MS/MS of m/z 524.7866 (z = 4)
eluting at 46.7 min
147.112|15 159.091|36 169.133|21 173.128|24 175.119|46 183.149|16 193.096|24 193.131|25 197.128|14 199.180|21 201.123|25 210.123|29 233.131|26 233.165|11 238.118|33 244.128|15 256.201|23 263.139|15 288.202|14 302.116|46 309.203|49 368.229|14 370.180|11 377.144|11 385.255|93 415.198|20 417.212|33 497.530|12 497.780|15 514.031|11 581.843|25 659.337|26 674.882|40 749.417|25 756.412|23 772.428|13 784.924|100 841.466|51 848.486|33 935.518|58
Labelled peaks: 175.119 [y1 +R], 288.202 [y2 +I], 385.255 [y3 +P], 193.131 [y3^2+], 581.843 [y10^2+], 674.882 [y11^2+ +W], 756.412 [y12^2+ +Y], 784.924 [y13^2+ +G], 841.466 [y14^2+ +L], 302.116 [b2 +(cam)-PM(ox)], 415.198 [b3 +I], 368.229 [y3-17], 238.118 [b2-64], 159.091 [imm W]
Peptide: (cam)-PM(ox)ILGYWNVRGLTHPIR (70%); else (cam)-P(ox)MILGYWNVRGLTHPIR (20%)
Observed mass: 2095.117 Da

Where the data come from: The sample: material: liver. Digestion was done with trypsin. Fragment ions were generated by HCD.